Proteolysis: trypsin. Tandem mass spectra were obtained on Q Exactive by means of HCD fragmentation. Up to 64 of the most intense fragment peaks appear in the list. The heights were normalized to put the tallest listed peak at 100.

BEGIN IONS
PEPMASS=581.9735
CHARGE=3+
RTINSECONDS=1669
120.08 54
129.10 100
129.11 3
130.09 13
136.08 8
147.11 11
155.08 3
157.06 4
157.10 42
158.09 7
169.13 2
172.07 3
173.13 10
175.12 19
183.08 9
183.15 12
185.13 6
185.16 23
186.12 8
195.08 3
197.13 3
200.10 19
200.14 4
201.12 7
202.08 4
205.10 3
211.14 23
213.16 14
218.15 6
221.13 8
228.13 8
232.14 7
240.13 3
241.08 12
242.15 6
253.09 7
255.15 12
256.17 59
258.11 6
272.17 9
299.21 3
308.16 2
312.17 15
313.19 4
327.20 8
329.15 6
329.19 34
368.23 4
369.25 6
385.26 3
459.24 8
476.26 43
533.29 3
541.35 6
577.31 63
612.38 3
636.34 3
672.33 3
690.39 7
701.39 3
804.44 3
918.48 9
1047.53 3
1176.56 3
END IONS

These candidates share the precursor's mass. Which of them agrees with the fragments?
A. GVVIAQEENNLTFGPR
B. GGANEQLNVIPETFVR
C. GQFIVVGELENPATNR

A fits best. How many b and y ions match? 13 for A, 1 for B and 3 for C.

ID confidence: secure
Interpreted peaks: [(120.08, "imm(F)"), (129.10, "a2+"), (155.08, "int GP"), (157.10, "b2+"), (158.09, "y1-NH3+"), (175.12, "y1+"), (185.13, "int IA"), (185.16, "int VI-CO"), (200.10, "int AQ"), (200.14, "int NL-CO"), (205.10, "int FG"), (213.16, "int VI"), (228.13, "int NL"), (255.15, "y2-NH3+"), (256.17, "b3+"), (258.11, "int QE"), (272.17, "y2+"), (312.17, "y3-NH3+"), (313.19, "int IAQ"), (329.15, "int AQE"), (329.19, "y3+"), (369.25, "b4+"), (459.24, "y4-NH3+"), (476.26, "y4+"), (577.31, "y5+"), (690.39, "y6+"), (804.44, "y7+"), (918.48, "y8+"), (1047.53, "y9+"), (1176.56, "y10+")]